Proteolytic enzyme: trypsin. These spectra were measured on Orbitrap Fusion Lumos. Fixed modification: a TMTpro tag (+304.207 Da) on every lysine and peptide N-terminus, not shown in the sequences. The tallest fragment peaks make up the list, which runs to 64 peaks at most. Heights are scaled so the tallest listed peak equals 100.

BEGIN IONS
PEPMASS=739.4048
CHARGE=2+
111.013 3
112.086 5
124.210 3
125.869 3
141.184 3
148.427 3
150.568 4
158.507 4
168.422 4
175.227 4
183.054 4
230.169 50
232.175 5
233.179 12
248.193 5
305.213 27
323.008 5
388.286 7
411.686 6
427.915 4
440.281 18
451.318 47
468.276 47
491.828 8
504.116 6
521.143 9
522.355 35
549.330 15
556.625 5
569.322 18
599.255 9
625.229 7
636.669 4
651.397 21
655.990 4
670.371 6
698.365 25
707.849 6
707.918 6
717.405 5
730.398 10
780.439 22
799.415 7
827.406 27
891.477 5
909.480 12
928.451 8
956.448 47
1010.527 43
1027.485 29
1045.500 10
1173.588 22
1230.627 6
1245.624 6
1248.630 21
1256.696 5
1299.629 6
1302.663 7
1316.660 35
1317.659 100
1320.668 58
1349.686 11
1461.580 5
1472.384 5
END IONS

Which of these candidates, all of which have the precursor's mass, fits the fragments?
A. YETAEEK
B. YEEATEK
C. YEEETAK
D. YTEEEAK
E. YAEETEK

D fits best.

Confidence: very high
Explained peaks:
| m/z | ion |
|---|---|
| 451.318 | y1 +K |
| 522.355 | y2 +A |
| 651.397 | y3 +E |
| 780.439 | y4 +E |
| 909.480 | y5 +E |
| 1010.527 | y6 +T |
| 468.276 | b1 +Y |
| 569.322 | b2 +T |
| 698.365 | b3 +E |
| 827.406 | b4 +E |
| 956.448 | b5 +E |
| 1027.485 | b6 +A |
| 891.477 | y5-H2O |
| 440.281 | a1 |
| 670.371 | a3 |
| 799.415 | a4 |
| 928.451 | a5 |
| 730.398 | prec-H2O 2+ |
| 305.213 | cleaved tag |